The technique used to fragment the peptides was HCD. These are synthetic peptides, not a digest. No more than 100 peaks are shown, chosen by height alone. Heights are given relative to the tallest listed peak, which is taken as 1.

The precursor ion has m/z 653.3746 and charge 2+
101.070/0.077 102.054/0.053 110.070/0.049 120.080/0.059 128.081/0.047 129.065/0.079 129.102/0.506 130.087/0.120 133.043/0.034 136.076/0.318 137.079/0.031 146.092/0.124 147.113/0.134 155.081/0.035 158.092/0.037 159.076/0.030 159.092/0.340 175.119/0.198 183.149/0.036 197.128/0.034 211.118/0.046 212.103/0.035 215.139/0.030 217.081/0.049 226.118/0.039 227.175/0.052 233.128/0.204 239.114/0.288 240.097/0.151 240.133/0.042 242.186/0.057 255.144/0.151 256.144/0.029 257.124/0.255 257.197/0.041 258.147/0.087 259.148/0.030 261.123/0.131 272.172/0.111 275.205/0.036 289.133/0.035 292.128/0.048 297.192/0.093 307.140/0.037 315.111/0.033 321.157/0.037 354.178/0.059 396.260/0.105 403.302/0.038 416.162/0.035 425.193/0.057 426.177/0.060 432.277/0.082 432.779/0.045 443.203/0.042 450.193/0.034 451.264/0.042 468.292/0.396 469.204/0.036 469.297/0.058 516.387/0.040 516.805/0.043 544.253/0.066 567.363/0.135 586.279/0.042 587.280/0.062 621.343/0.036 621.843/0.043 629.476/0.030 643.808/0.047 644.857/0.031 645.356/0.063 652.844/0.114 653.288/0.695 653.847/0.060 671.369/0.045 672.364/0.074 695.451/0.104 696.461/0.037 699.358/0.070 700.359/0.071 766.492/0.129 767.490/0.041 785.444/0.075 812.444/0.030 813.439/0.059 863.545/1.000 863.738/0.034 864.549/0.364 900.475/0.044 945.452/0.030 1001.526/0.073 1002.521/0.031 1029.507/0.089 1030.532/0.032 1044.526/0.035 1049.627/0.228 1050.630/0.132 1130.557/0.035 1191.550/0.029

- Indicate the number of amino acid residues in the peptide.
  A total of 11 residues.

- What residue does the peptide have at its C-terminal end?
  It is arginine (R).

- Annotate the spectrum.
  a1 at 101.070, y1-NH3 at 158.092, Imm-W at 159.092, y1 at 175.119, internal VP at 197.128, b2-H2O at 239.114, b2-NH3 at 240.097, y2-NH3 at 255.144, b2 at 257.124, y2 at 272.172, internal PAK at 297.192, internal PAKV at 396.260, b3-H2O at 425.193, b3-NH3 at 426.177, y8^2 at 432.277, y8^2 isotope at 432.779, b3 at 443.203, y4-NH3 at 451.264, y4 at 468.292, y4 isotope at 469.297, y9-NH3^2 at 516.805, y5 at 567.363, prec-NH3^2 at 644.857, y6 at 695.451, y6 isotope at 696.461, y7 at 766.492, y7 isotope at 767.490, y8 at 863.545, y8 isotope at 864.549, y9 at 1049.627, y9 isotope at 1050.630

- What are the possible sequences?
  * QQWPAKVPVPR 99%

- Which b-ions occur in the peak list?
  b2 and b3.

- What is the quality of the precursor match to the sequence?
  Calculated m/z 653.3749 implies an error of -0.5 ppm.